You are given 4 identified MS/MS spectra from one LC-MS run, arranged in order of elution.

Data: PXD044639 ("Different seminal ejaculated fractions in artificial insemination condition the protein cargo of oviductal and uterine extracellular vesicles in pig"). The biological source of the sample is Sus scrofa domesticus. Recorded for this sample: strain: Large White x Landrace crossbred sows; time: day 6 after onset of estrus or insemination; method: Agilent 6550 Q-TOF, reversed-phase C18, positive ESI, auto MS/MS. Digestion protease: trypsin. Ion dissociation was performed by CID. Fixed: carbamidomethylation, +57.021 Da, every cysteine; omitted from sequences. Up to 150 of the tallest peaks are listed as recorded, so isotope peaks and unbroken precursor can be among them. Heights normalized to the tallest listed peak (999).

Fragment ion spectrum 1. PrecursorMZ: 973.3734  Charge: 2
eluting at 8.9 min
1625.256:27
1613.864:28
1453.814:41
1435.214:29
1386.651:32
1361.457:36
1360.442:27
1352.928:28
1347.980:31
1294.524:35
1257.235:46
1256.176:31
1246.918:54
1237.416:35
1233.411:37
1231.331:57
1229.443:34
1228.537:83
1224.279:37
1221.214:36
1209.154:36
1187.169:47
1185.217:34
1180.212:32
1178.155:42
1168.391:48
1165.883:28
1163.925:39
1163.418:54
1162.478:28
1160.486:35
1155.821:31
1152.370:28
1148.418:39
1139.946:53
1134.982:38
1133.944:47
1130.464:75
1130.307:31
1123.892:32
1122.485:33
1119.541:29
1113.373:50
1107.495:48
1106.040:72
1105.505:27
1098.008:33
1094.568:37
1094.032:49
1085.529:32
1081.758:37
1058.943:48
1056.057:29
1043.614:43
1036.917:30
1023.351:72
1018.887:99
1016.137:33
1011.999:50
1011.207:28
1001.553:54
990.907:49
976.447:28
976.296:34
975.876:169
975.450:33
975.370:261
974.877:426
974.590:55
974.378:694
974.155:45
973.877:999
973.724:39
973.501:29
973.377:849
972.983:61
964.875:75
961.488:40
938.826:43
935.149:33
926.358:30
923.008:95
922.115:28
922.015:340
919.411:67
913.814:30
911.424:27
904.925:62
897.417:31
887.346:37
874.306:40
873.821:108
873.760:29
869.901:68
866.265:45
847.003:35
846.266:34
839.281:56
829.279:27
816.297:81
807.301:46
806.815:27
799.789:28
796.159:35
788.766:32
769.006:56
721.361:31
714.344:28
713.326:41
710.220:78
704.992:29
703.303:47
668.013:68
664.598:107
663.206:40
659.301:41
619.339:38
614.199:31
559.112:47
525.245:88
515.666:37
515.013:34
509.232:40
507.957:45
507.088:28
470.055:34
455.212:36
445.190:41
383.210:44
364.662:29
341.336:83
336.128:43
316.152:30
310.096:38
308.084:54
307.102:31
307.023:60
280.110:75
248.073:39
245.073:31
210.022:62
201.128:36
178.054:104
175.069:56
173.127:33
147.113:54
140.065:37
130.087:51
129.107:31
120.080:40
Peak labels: 147.113 [y1+], 525.245 [y4+], 713.326 [y6+], 316.152 [b3+], 445.190 [b4+], 1233.411 [b10+], 130.087 [y1-NH3+], 173.127 [a2+], 120.080 [immonium F]
Proposed sequence: SLDECCHSEDSTACFK
Certainty: 90%
Could also be: -

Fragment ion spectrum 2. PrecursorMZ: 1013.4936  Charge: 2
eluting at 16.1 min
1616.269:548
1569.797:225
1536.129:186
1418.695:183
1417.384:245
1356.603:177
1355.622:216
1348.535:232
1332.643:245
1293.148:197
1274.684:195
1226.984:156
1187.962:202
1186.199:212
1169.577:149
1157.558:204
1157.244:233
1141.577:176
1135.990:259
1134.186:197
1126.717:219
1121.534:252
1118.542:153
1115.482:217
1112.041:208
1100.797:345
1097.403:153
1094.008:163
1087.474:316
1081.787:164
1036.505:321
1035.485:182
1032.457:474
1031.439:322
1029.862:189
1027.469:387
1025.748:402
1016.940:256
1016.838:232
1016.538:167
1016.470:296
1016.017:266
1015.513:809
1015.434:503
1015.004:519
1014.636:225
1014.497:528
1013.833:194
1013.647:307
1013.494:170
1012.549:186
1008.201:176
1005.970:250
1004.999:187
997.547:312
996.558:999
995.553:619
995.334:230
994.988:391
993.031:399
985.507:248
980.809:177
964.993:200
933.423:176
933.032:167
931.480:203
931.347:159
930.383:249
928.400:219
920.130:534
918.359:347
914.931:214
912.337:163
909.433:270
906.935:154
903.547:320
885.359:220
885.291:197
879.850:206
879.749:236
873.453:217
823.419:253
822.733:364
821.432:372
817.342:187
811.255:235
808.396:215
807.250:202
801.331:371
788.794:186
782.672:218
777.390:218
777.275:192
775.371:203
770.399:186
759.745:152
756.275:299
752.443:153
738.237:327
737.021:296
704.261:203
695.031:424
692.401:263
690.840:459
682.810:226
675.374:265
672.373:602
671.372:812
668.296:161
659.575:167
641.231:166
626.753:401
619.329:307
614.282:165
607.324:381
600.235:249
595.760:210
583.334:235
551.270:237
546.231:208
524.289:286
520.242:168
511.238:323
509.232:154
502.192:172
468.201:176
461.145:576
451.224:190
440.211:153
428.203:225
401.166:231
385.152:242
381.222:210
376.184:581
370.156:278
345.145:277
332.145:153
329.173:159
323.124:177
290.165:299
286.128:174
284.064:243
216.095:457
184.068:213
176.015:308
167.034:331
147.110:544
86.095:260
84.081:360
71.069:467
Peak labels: 147.110 [y1+], 671.372 [y6+], 995.553 [y9+], 619.329 [y11++], 216.095 [b2+], 345.145 [b3+], 918.359 [b8+], 1031.439 [b9+], 1355.622 [b12+], 440.211 [b4-H2O+], 600.235 [b5-H2O+], 1004.999 [precursor-NH3++], 1013.494 [precursor++], 84.081 [immonium K-NH3], 86.095 [immonium L/I], 672.373 [y6+ isotope]
Proposed sequence: SQELCGNEIPQVPELGQK
Certainty: 90%
Could also be: -

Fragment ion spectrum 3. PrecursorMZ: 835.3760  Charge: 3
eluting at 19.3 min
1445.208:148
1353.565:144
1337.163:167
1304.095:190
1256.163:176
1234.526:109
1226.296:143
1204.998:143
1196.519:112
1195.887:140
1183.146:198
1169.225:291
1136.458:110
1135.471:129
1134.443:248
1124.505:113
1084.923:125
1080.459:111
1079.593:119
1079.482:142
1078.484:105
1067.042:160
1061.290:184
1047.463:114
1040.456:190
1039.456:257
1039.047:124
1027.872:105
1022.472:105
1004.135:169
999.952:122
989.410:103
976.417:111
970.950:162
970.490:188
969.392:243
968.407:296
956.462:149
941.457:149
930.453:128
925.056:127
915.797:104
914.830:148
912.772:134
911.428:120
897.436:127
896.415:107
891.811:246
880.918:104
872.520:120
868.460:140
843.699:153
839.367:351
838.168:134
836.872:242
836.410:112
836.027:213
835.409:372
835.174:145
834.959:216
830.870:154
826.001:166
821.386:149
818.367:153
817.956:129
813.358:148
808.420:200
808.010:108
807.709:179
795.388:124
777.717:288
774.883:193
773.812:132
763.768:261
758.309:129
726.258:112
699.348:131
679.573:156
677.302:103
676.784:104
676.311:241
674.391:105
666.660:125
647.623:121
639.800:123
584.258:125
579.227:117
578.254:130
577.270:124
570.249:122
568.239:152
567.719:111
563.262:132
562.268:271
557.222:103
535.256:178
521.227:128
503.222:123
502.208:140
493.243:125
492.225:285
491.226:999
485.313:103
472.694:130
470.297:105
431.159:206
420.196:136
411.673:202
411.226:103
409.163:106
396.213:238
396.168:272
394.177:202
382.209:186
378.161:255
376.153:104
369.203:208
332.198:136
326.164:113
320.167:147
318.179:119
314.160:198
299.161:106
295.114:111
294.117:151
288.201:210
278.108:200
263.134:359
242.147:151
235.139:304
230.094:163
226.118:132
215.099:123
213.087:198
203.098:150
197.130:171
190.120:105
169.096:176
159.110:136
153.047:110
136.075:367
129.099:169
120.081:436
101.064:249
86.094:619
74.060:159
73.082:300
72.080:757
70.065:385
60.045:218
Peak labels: 74.060 [y1++], 394.177 [y3+], 491.226 [y4+], 562.268 [y5+], 676.311 [y6+], 839.367 [y7+], 420.196 [y7++], 968.407 [y8+], 1039.456 [y9+], 263.134 [b2+], 378.161 [b3+], 1134.443 [b9+], 411.673 [y7-NH3++], 677.302 [y12-NH3++], 235.139 [a2+], 557.222 [internal YYET], 60.045 [immonium S], 70.065 [immonium P], 72.080 [immonium V], 86.094 [immonium L/I], 120.081 [immonium F], 136.075 [immonium Y], 492.225 [y4+ isotope], 1040.456 [y9+ isotope]
Proposed sequence: VYDYYETAEFAIAEYNAPCSK
Certainty: 99%
Could also be: -

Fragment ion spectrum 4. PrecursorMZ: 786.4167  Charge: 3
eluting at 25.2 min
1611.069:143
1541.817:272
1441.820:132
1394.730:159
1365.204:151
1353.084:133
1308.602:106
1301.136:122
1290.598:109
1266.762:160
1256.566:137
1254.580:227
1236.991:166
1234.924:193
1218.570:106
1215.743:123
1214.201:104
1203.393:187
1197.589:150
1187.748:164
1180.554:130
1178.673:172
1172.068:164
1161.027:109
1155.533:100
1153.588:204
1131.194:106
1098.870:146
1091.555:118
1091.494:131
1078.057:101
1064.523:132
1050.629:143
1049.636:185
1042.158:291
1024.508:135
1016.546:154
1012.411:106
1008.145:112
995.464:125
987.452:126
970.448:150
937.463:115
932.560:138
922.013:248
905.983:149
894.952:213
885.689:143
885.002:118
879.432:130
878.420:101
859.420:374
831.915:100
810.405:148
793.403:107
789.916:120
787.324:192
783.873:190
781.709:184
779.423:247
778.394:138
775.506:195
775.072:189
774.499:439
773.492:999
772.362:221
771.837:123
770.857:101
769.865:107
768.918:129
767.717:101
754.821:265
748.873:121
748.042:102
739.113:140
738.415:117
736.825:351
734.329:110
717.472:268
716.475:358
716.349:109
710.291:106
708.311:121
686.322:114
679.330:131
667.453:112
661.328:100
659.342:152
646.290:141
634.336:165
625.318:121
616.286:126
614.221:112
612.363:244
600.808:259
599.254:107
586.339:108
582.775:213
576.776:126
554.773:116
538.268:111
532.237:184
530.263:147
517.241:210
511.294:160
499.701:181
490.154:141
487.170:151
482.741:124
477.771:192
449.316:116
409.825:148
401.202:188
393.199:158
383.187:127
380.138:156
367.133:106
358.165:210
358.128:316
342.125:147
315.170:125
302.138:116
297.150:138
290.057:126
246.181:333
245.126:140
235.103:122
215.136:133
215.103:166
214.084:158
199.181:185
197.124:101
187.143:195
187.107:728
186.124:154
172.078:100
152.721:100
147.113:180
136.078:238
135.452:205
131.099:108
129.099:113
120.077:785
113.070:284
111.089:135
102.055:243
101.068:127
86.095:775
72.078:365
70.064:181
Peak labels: 147.113 [y1+], 246.181 [y2+], 716.475 [y6+], 773.492 [y7+], 1049.636 [y9+], 1178.673 [y10+], 186.124 [b2+], 315.170 [b3+], 878.420 [b8+], 1308.602 [b12+], 1078.057 [y19-NH3++], 297.150 [b3-H2O+], 1290.598 [b12-H2O+], 646.290 [b12-NH3++], 783.873 [b14-H2O++], 401.202 [internal SVDV], 70.064 [immonium P], 72.078 [immonium V], 86.095 [immonium L/I], 102.055 [immonium E], 136.078 [immonium Y], 717.472 [y6+ isotope], 774.499 [y7+ isotope], 775.506 [y7+ 2nd isotope]
Proposed sequence: GKETEFSVDVSEYLGPLLFVK
Certainty: 90%
Could also be: -